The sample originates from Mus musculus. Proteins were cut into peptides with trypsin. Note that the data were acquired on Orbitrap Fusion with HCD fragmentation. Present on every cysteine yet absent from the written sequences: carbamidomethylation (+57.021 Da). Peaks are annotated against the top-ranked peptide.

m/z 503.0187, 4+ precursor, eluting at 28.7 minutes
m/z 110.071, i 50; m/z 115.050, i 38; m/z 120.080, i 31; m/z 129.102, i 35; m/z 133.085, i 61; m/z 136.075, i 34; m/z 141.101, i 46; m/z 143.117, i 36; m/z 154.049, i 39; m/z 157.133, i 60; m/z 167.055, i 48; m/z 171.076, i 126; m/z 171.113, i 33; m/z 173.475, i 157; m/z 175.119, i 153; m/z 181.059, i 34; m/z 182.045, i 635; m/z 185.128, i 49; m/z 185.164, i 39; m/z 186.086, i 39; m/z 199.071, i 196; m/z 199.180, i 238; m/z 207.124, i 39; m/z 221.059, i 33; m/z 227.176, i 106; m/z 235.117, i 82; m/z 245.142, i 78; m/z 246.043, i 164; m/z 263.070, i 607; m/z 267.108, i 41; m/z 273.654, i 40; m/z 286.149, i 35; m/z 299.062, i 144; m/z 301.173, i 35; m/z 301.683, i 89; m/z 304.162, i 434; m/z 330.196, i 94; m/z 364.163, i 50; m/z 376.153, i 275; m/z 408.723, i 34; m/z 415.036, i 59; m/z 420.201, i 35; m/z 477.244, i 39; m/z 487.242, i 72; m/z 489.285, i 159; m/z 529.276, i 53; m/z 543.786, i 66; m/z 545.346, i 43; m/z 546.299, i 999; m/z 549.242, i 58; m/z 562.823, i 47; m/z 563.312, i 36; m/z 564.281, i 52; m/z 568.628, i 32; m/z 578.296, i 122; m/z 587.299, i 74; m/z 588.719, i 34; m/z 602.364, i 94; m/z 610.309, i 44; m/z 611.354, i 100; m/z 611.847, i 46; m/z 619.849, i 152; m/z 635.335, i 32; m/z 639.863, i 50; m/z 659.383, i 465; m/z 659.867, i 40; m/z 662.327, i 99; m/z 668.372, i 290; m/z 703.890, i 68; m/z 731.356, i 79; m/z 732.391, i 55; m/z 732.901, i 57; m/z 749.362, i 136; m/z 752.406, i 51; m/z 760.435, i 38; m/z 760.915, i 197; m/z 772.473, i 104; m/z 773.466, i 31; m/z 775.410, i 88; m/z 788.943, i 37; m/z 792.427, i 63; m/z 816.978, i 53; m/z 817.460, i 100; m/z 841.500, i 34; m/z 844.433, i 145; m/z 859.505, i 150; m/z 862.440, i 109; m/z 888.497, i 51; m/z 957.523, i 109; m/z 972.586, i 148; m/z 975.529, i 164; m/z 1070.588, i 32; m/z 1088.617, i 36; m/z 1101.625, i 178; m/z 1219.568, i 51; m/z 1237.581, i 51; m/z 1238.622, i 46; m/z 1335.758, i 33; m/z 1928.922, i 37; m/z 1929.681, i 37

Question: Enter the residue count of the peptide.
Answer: 16 amino acid residues.

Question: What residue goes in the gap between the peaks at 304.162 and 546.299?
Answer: Observed 242.137, residue mass 242.138, matched to lysine (K) with a diglycine remnant of ubiquitin.

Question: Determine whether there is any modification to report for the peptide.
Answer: Yes. Mods: oxidation on M2 and a diglycine remnant of ubiquitin on K14.

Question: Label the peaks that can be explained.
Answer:
110.071 → imm. H
157.133 → int(LA-CO)
175.119 → y1
185.128 → int(LA)
186.086 → int(AN)
199.071 → b2-CH4SO
199.180 → int(LL-CO)
227.176 → int(LL)
263.070 → b2
267.108 → int(HE)
273.654 → y3²⁺
286.149 → y2-H2O
304.162 → y2
330.196 → y4²⁺
364.163 → int(PHE)
376.153 → b3
420.201 → int(ANPH)
477.244 → int(PHEL)
529.276 → y3-NH3
546.299 → y3
564.281 → int(PHELS)
619.849 → y9²⁺
659.383 → y4
659.867 → y10-NH3²⁺
668.372 → y10²⁺
732.391 → b13²⁺
752.406 → y12-NH3²⁺
760.915 → y12²⁺
772.473 → y5
817.460 → y13²⁺
841.500 → y6-H2O
844.433 → b14-H2O²⁺
859.505 → y6
972.586 → y7
1101.625 → y8
1219.568 → b11-H2O
1237.581 → b11
1335.758 → y10

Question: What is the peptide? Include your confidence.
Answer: DM(+15.99)LLANPHELSLLK(+114.04)ER
Reliability: 0.99

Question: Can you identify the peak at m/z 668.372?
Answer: m/z 668.372 represents y10²⁺, namely the last 10 residues (PHELSLLKER), charge 2+.